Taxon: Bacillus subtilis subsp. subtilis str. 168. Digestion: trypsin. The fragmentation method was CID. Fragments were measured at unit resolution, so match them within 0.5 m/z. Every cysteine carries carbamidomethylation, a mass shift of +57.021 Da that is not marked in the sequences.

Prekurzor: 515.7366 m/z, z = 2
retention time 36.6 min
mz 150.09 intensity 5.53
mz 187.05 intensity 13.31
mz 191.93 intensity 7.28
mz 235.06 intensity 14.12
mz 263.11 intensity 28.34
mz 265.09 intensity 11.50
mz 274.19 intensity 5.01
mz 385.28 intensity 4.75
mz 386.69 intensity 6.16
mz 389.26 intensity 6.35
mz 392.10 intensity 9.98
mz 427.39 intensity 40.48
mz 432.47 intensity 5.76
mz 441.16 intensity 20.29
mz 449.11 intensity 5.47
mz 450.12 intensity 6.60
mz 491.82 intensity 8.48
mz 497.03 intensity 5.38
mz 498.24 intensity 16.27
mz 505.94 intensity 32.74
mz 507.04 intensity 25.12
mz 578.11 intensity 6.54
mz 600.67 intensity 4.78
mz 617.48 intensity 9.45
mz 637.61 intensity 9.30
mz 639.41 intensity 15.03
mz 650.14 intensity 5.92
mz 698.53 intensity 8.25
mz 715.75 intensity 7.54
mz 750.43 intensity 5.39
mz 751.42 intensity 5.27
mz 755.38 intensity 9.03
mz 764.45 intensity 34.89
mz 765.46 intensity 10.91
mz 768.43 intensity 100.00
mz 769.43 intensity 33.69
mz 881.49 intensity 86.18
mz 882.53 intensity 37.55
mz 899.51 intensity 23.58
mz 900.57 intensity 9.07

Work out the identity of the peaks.
150.09 (y1) | 639.41 (y5) | 768.43 (y6) | 899.51 (y7) | 392.10 (b3) | 881.49 (b7) | 235.06 (a2) | 263.11 (b2 or y2) | 441.16 (b7 2+ or y7-H2O 2+) | 769.43 (y6 13C) | 882.53 (b7 13C) | 900.57 (y7 13C)

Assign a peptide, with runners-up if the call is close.
  MMEKTFIM	almost certain, 98%

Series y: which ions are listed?
y1, y5, y6 and y7.